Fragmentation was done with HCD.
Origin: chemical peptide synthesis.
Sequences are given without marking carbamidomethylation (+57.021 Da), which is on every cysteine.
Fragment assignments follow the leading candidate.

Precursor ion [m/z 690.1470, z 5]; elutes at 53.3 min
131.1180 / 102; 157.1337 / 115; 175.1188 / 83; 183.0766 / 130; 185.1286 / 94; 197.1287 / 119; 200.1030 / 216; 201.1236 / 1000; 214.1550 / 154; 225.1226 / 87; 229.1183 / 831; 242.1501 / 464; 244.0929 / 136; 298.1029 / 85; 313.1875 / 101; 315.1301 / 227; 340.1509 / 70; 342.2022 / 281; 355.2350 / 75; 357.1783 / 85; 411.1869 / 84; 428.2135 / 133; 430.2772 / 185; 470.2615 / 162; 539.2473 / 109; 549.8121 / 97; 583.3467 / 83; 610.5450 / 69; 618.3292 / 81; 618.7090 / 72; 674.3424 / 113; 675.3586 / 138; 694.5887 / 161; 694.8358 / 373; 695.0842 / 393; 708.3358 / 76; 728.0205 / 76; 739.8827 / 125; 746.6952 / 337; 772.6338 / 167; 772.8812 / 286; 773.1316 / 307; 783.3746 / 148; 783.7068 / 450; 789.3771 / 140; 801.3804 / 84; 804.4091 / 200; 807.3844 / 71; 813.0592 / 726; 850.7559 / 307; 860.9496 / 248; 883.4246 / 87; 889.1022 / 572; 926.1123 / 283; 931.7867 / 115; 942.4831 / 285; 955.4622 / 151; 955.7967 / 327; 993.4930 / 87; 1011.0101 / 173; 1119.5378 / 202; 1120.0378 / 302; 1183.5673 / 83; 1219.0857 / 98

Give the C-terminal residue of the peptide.
R = arginine.

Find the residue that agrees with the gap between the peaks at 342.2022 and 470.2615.
For a gap of 128.0593, the match is glutamine (Q), with residue mass 128.0586.

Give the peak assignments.
175.1188,y1 +R
430.2772,y4 +IAA
549.8121,y9^2+
675.3586,y11^2+ +NH
739.8827,y12^2+ +E
804.4091,y13^2+ +E
860.9496,y14^2+ +L
942.4831,y15^2+ +Y
1011.0101,y16^2+ +H
674.3424,y16^3+
1119.5378,y18^2+ +GC
746.6952,y18^3+
1183.5673,y19^2+ +Q
789.3771,y19^3+
1219.0857,y20^2+ +A
813.0592,y20^3+
850.7559,y21^3+ +I
889.1022,y22^3+ +D
931.7867,y23^3+ +Q
955.4622,y24^3+ +A
229.1183,b2 +DL
342.2022,b3 +L
470.2615,b4 +Q
583.3467,b5 +L
783.7068,b20^3+
201.1236,a2
157.1337,internal LA-CO
185.1286,internal LA
200.1030,internal AQ
214.1550,internal LQ-CO
242.1501,internal LQ
244.0929,internal QD
313.1875,internal QLA
315.1301,internal AQD
355.2350,internal LLQ
357.1783,internal QDI
428.2135,internal LAQD
955.7967,y24^3+ iso1
1120.0378,y18^2+ iso1

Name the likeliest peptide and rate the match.
DLLQLAQDIAQGCHYLEENHFIHRDIAAR, probability 0.99

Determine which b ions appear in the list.
b2, b3, b4, b5 and b20.